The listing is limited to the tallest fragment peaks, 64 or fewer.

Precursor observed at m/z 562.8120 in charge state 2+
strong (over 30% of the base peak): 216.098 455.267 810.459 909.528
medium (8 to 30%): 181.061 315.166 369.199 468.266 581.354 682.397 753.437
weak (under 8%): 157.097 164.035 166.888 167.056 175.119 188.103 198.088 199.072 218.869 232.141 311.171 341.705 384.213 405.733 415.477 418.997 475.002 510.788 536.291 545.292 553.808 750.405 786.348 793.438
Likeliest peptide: SQVGATIVH[Carbamidomethyl]R
Certainty: moderate
Could also be: -
Precursor neutral mass: 1123.609 Da
Explained peaks:
175.119  y_1
369.199  y_2
468.266  y_3
581.354  y_4
682.397  y_5
341.705  y_5(2+)
753.437  y_6
810.459  y_7
405.733  y_7(2+)
909.528  y_8
455.267  y_8(2+)
216.098  b_2
315.166  b_3
793.438  y_7-NH3
510.788  y_9-NH3(2+)
198.088  b_2-H2O
199.072  b_2-NH3
188.103  a_2
553.808  precursor-H2O(2+)
157.097  internal-VG

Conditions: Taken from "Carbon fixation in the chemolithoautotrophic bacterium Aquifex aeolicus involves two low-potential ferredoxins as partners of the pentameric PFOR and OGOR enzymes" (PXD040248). Organism: Aquifex aeolicus. Sample conditions: strain: VF5; material: cells; medium: SME mineral medium with H2/CO2 and thiosulfate; time: late exponential phase; extract: soluble fraction. The protease used was trypsin. Data were collected with HCD fragmentation on Q Exactive.